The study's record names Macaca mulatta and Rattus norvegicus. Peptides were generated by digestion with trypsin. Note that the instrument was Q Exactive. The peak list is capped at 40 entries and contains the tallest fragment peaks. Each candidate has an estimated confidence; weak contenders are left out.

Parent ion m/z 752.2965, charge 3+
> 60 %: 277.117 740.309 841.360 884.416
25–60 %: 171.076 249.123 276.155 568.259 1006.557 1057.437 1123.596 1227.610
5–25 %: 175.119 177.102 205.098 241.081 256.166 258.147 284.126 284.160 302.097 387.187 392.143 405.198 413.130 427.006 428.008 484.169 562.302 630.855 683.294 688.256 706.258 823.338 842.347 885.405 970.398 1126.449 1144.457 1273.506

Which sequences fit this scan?
* FEDEGAGFEESSETGDYEEK, 0.99

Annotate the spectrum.
276.155 (y2) | 405.198 (y3) | 568.259 (y4) | 683.294 (y5) | 740.309 (y6) | 841.360 (y7) | 970.398 (y8) | 1057.437 (y9) | 1144.457 (y10) | 1273.506 (y11) | 277.117 (b2) | 392.143 (b3) | 706.258 (b7) | 258.147 (y2-H2O) | 387.187 (y3-H2O) | 823.338 (y7-H2O) | 1126.449 (y10-H2O) | 688.256 (b7-H2O) | 249.123 (a2) | 177.102 (int GF-CO) | 205.098 (int GF) | 302.097 (int DEG)

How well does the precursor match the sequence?
From the calculated m/z, 752.2976, an error of -1.5 ppm follows.

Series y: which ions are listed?
y2, y3, y4, y5, y6, y7, y8, y9, y10 and y11.

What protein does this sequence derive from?
Microtubule-associated protein 1B (EGK_16567, G7MU92, Macaca mulatta), residues 926 to 945 (not unique: other genes encoding it, 1).

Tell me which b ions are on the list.
b2, b3 and b7.